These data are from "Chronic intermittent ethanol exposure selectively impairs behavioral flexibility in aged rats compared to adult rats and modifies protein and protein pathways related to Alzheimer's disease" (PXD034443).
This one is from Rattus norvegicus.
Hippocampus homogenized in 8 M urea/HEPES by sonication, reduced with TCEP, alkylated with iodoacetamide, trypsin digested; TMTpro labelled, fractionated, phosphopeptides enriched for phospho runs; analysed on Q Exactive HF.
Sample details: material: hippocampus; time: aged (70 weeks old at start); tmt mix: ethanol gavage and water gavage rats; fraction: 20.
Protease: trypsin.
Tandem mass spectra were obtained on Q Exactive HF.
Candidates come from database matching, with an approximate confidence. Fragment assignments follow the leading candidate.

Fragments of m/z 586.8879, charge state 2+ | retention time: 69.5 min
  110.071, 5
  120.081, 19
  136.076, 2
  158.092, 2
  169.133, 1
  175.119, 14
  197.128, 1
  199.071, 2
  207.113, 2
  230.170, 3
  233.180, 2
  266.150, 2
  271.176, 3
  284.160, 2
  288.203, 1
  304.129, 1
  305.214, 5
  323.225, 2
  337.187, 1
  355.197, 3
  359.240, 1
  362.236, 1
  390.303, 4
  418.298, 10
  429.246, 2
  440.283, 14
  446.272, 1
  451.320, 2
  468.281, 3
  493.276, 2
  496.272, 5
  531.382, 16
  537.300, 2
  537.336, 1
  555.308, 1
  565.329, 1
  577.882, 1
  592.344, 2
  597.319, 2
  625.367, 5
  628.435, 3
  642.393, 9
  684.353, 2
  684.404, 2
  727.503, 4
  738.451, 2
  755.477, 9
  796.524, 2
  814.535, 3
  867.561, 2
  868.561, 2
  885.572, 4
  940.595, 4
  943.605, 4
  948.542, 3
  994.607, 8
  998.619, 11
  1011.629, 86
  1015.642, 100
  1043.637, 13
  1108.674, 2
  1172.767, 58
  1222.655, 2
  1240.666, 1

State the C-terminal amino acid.
Arginine (R).

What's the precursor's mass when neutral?
1171.761 Da [(m/z − 1.00728) × 2].

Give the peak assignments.
158.092 is y1-NH3+; 175.119 is y1+; 266.150 is internal PVS-H2O; 271.176 is y2-NH3+; 284.160 is internal PVS; 288.203 is y2+; 305.214 is cleaved tag; 355.197 is internal PVSA; 359.240 is y3+; 390.303 is a1+; 418.298 is b1+; 429.246 is y4-NH3+; 446.272 is y4+; 468.281 is internal PVSAI; 531.382 is b2+; 577.882 is prec-H2O++; 625.367 is y6-NH3+; 628.435 is b3+; 642.393 is y6+; 727.503 is b4+; 738.451 is y7-NH3+; 755.477 is y7+; 796.524 is b5-H2O+; 814.535 is b5+; 867.561 is b6-H2O+; 868.561 is b6-H2O+ 13C; 885.572 is b6+; 1172.767 is prec+

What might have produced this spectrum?
(+304.21)-ILPVSAIR
Confidence in the match: near certain

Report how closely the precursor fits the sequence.
The expected m/z is 586.8879, making the error -0.1 ppm.